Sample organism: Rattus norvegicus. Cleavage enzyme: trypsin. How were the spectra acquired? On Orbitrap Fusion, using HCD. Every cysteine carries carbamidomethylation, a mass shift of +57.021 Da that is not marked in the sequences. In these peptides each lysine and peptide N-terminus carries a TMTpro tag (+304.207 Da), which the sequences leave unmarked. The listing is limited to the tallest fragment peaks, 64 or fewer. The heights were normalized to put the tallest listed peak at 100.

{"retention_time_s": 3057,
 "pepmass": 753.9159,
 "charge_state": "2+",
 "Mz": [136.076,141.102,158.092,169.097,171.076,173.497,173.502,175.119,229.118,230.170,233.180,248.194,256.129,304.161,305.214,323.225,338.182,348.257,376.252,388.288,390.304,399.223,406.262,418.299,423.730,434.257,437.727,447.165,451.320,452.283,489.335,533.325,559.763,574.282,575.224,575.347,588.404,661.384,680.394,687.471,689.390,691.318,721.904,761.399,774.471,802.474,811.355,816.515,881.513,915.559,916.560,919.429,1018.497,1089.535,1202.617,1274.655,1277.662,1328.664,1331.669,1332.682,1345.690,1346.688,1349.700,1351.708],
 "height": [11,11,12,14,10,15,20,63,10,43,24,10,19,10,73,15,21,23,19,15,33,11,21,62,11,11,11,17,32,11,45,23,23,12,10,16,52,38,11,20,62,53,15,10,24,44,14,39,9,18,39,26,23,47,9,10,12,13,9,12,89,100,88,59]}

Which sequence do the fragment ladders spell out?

A neutral mass of 1505.817 Da follows from the precursor at m/z 753.9159 with charge 2+.

y series, C-terminal residue first, counted from water plus a proton (19.018):
y1 175.119: +156.101 = R
y2 304.161: +129.042 = E
y 691.318: +387.157 = a gap of unknown composition
y 919.429: +228.111 = maybe D + L/I, or E + V, or M + P; order not shown
y 1018.497: +99.068 = V
y 1089.535: +71.038 = A
What remains between the final y ion and the whole peptide (MH+)? 417.29 = L/I with the terminal +304.21

b series | from N-terminus | start H+ (1.007):
b1 418.299: +417.292 = L/I with the terminal +304.21
b2 489.335: +71.036 = A
b3 588.404: +99.069 = V
b4 687.471: +99.067 = V
b5 816.515: +129.044 = E

That gives LAVVE[387.157 Da]ER; these steps do not settle the rest. I and L are not distinguished.

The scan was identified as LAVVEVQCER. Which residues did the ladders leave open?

VQC(cam) accounts for the 387.157 gap (calc. 387.158).
The peptide's calculated mass is 1505.820 Da.

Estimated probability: 99%
Fragment matches:
158.092,y(1)-NH3+
175.119,y(1)+
304.161,y(2)+
305.214,cleaved tag
390.304,a(1)+
399.223,internal AVVE
418.299,b(1)+
447.165,y(3)-NH3+
489.335,b(2)+
575.224,y(4)-NH3+
588.404,b(3)+
687.471,b(4)+
691.318,y(5)+
816.515,b(5)+
919.429,y(7)+
1018.497,y(8)+
1089.535,y(9)+